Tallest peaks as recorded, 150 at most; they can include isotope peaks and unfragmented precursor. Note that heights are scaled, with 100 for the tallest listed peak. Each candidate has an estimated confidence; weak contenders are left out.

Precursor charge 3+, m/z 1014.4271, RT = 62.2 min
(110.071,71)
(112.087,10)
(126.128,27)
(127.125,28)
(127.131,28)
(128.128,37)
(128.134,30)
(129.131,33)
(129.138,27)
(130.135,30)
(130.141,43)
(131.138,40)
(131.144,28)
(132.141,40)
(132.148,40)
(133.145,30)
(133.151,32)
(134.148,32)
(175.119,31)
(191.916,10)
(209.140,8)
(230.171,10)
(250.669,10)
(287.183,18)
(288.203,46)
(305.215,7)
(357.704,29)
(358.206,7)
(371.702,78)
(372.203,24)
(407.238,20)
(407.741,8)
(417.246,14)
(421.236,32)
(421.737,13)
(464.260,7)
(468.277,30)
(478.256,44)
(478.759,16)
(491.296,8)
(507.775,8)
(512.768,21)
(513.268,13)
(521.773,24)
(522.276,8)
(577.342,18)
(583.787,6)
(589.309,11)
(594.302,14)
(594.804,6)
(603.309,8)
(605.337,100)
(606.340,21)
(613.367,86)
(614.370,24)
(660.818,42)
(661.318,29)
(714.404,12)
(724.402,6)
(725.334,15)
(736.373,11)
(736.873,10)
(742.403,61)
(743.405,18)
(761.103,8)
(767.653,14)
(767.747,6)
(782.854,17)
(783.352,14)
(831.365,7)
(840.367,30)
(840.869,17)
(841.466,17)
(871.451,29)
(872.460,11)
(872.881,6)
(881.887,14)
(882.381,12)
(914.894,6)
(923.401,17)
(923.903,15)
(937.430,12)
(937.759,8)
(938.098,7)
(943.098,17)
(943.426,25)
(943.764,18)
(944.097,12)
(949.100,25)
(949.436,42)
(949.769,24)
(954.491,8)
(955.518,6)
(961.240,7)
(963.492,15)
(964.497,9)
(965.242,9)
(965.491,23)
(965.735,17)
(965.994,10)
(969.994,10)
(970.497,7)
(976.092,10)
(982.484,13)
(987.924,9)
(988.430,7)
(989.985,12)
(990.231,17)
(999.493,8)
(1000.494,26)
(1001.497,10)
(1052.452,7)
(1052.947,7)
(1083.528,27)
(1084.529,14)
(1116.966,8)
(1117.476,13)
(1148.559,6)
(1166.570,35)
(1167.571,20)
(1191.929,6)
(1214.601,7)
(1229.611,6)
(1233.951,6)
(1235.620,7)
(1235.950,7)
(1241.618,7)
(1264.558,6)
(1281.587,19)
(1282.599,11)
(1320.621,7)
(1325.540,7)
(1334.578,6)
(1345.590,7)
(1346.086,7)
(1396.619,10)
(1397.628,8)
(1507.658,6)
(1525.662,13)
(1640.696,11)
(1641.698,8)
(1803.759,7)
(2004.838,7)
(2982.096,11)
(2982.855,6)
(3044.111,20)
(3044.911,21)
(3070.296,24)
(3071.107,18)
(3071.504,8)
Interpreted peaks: [(175.12, "y1"), (288.20, "y2"), (417.25, "y3"), (613.37, "y5"), (871.45, "y7"), (1000.49, "y8"), (468.28, "b1"), (605.34, "b2"), (742.40, "b3"), (371.70, "b3^2"), (841.47, "b4"), (421.24, "b4^2"), (478.26, "b5^2"), (521.77, "b6^2"), (603.31, "b7^2"), (1320.62, "b8"), (660.82, "b8^2"), (725.33, "b9^2"), (782.85, "b10^2"), (840.37, "b11^2"), (724.40, "y6-H2O"), (982.48, "y8-H2O"), (1083.53, "y9-H3PO4"), (512.77, "b6-H2O^2"), (594.30, "b7-H2O^2"), (831.37, "b11-H2O^2"), (881.89, "b12-H3PO4^2"), (577.34, "a2"), (714.40, "a3"), (110.07, "imm H"), (112.09, "imm R-NH3"), (305.22, "whole tag"), (126.13, "reporter ion"), (127.13, "reporter ion"), (127.13, "reporter ion"), (128.13, "reporter ion"), (128.13, "reporter ion"), (129.13, "reporter ion"), (129.14, "reporter ion"), (130.14, "reporter ion"), (130.14, "reporter ion"), (131.14, "reporter ion"), (131.14, "reporter ion"), (132.14, "reporter ion"), (132.15, "reporter ion"), (133.15, "reporter ion"), (133.15, "reporter ion"), (134.15, "reporter ion"), (372.20, "b3^2 M+1"), (421.74, "b4^2 M+1"), (478.76, "b5^2 M+1"), (513.27, "b6-H2O^2 M+1"), (522.28, "b6^2 M+1"), (594.80, "b7-H2O^2 M+1"), (606.34, "b2 M+1"), (614.37, "y5 M+1"), (661.32, "b8^2 M+1"), (743.41, "b3 M+1"), (783.35, "b10^2 M+1"), (840.87, "b11^2 M+1"), (872.46, "y7 M+1"), (882.38, "b12-H3PO4^2 M+1"), (1001.50, "y8 M+1"), (1084.53, "y9-H3PO4 M+1")]
Possible sequences:
  (+304.21)-YHHVNSYDEDDT(+79.97)T(+79.97)EEEPVEIR | 99%
Modifications: a TMTpro tag on the N-terminus, phosphorylation on T12 and phosphorylation on T13; Elemental formula: C117[13C]7H184N30[15N]2O53P2; Theoretical neutral mass: 3040.2337 Da; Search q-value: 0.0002; Source protein: Microtubule-associated serine/threonine-protein kinase 1 (Mast1, Q9R1L5); Location: 684-704; Order not fixed by the main ion series: P17-V18

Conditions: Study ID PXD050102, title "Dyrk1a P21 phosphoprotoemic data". Origin (species): Mus musculus. Sample conditions: material: whole brain; time: postnatal day 21; extract: phosphopeptide immunoaffinity enrichment. Enzyme used for proteolysis: trypsin. MS instrument: Orbitrap Fusion | fragmentation: HCD.